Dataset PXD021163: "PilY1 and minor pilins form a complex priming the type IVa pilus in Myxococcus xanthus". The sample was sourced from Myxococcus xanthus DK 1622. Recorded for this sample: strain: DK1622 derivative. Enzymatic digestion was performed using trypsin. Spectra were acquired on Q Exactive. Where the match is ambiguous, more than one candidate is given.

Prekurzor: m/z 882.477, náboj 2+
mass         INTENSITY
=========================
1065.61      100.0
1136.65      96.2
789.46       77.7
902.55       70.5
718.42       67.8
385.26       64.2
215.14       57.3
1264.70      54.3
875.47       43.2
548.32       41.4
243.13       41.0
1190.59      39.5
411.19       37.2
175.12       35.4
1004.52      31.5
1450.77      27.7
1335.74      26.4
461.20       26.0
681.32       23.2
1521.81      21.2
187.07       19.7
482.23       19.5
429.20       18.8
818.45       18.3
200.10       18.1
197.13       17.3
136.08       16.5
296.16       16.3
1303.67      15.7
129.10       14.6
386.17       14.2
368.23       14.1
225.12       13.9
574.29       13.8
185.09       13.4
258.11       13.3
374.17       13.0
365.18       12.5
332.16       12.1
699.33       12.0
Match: ELADAQAYLAGLYPLR
Reliability: probable, 90%
Theoretical neutral mass: 1762.9254 Da | Share of listed intensity explained: 79% | Bonds covered: 12 of 15 | Source protein: Peptidase, M16 (Pitrilysin) family (MXAN_3713, Q1D624) | Position in protein: 382-397 | Species: Myxococcus xanthus | Measured neutral mass: 1762.939 Da
Annotated peaks:
| m/z | ion |
|---|---|
| 136.08 | imm Y |
| 175.12 | y1 |
| 187.07 | internal AD |
| 200.10 | internal AQ |
| 215.14 | a2 |
| 225.12 | b2-H2O |
| 243.13 | b2 |
| 258.11 | internal ADA |
| 296.16 | b3-H2O |
| 368.23 | y3-NH3 |
| 385.26 | y3 |
| 386.17 | internal ADAQ |
| 411.19 | b4-H2O |
| 429.20 | b4 |
| 482.23 | b5-H2O |
| 548.32 | y4 |
| 681.32 | b7-H2O |
| 699.33 | b7 |
| 718.42 | y6 |
| 789.46 | y7 |
| 902.55 | y8 |
| 1065.61 | y9 |
| 1136.65 | y10 |
| 1264.70 | y11 |
| 1335.74 | y12 |
| 1450.77 | y13 |
| 1521.81 | y14 |
Likely interfering peptide: SPFELWEGPGGVLYGR (2+, m/z 882.44): b2 185.09, b3 332.16, b4 461.20, b5 574.29, y8 818.45, y9 875.47, y10 1004.52, y11 1190.59, y12 1303.67